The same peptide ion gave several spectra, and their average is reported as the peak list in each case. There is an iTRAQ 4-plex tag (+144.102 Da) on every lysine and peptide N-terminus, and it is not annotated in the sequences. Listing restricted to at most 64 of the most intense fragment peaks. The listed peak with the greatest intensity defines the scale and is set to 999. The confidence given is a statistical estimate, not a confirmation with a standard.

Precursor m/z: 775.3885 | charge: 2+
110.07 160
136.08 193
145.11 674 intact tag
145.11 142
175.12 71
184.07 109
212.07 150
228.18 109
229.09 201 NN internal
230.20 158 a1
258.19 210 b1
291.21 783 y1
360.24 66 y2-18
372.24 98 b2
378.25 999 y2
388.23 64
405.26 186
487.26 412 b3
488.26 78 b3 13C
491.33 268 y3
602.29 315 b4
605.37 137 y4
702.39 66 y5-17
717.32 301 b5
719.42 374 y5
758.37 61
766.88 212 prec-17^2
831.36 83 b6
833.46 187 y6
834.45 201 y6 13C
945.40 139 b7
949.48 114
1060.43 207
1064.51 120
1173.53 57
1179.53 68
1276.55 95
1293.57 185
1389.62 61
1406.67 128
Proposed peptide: INDDDNNNISK, 99%
Modifications: only the fixed ones
Chemical formula: C57[13C]6H104N18[15N]2O25

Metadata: The sample derives from Plasmodium falciparum. Frag. method: HCD.